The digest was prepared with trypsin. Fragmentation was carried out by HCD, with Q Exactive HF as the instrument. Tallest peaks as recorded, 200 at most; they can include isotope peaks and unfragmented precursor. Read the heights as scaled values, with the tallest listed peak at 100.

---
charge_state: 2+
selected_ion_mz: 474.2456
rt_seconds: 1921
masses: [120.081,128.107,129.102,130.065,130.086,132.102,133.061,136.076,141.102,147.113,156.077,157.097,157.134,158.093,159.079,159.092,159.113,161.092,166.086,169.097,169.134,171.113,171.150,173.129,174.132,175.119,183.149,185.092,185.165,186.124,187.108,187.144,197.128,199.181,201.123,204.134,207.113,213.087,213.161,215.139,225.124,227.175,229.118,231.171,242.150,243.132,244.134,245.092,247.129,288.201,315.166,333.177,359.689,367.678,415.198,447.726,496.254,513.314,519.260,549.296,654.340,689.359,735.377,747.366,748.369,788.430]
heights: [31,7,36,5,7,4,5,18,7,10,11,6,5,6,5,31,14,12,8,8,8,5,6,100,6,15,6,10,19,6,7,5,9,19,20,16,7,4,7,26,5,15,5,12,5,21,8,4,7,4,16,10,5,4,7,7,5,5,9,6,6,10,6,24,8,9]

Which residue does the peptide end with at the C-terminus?
Lysine, symbol K.

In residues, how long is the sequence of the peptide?
It contains 8 residues.

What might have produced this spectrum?
TVDLWEGK (confidence 99%)

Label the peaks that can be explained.
y1-H2O (129.102), y1-NH3 (130.086), y1 (147.113), imm W (159.092), a2 (173.129), a2 13C (174.132), y2-H2O (186.124), y2-NH3 (187.108), b2 (201.123), y2 (204.134), y3-H2O (315.166), y3 (333.177), internal-DLW (415.198), y4 (519.260), y6 (747.366), y6 13C (748.369)